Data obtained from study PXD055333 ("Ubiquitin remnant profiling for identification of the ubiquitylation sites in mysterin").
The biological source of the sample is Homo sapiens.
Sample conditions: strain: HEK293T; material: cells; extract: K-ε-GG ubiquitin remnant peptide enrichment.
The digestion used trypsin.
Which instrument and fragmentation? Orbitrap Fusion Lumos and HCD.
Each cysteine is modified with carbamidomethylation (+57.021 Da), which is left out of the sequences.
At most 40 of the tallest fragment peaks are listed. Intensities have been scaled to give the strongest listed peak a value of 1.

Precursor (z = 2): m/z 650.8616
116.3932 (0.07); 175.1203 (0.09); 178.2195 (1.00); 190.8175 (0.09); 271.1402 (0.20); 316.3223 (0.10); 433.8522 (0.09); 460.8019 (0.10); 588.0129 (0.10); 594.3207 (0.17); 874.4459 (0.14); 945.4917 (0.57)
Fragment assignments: 175.12 y1 +R, 874.45 y7, 945.49 y8 +A, 594.32 y9(2+) +K[GG]
Candidate: LK[GG]AACNLLQR (prob. 90%)
Mods: a diglycine remnant of ubiquitin on K2
Formula: C54H97N19O16S
Calculated mass: 1299.7081 Da
Mass error: +0.4 ppm
Matched intensity: 36%
Protein: ATP-dependent 6-phosphofructokinase, platelet type (PFKP, Q01813)
Position in protein: 108-117
Protein's organism: Homo sapiens
Observed mass: 1299.709 Da
Order not fixed by the main ion series: A4-Q9